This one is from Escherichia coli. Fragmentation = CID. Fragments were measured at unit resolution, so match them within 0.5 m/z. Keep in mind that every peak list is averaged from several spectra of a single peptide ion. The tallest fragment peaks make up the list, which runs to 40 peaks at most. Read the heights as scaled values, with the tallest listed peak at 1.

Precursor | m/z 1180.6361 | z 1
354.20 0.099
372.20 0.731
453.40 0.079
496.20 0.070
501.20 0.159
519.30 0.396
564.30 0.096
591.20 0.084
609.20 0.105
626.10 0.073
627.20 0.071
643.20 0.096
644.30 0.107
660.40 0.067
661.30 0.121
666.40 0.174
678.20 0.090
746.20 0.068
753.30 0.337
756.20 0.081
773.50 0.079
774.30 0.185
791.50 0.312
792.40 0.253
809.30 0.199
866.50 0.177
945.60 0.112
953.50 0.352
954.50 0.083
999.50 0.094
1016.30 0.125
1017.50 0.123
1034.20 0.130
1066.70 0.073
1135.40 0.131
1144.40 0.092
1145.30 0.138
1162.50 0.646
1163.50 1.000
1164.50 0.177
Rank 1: NISLSFFPGAK
Chance of being right: 99%
Close rivals: none
PTMs: none; Elemental formula: C56H85N13O15; Calculated monoisotopic mass: 1179.6288 Da; Intensity explained: 63%; Order not fixed by the main ion series: P8-K11
Peak labels: 354.20 [y4-H2O], 372.20 [y4], 519.30 [y5], 644.30 [b6-H2O], 666.40 [y6], 753.30 [y7], 791.50 [b7-H2O], 809.30 [b7], 866.50 [y8], 945.60 [b9-H2O], 953.50 [y9], 954.50 [y9 13C], 1066.70 [y10], 1162.50 [precursor-H2O], 1163.50 [precursor-NH3]